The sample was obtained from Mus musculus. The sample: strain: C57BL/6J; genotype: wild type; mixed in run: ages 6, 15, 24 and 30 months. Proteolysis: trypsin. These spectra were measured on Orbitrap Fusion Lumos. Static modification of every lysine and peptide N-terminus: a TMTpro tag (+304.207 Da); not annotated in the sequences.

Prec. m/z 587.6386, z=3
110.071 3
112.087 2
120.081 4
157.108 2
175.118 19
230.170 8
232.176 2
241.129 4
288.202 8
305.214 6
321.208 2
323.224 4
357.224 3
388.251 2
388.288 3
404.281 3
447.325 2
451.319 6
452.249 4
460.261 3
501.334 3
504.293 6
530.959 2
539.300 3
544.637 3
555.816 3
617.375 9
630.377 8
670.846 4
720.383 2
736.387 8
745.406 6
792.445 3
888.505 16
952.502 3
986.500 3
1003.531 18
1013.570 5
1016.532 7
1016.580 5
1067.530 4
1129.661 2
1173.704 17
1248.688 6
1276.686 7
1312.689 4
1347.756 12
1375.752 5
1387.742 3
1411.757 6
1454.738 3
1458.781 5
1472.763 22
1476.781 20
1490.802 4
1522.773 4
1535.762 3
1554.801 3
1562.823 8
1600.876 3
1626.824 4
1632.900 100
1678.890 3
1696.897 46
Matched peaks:
175.118  y1
952.502  y7
1067.530  y8
452.249  b1
670.846  b8++
720.383  b9++
157.108  y1-H2O
357.224  y3-CH4SO
504.293  y4-CH4SO
617.375  y5-CH4SO
888.505  y7-CH4SO
1003.531  y8-CH4SO
501.334  b2-CH4SO
630.377  b3-CH4SO
745.406  b4-CH4SO
1016.532  b6-CH4SO
1276.686  b8-CH4SO
1375.752  b9-CH4SO
112.087  R-NH3 immonium
120.081  F immonium
305.214  intact tag
Candidate: M(ox)LEDRDLFVM(ox)R, probability 90%
Elemental formula: C69[13C]7H126N18[15N]2O23S2 | Theoretical neutral mass: 1759.8922 Da | Mass error: +1.0 ppm | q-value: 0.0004 | Organism: Mus musculus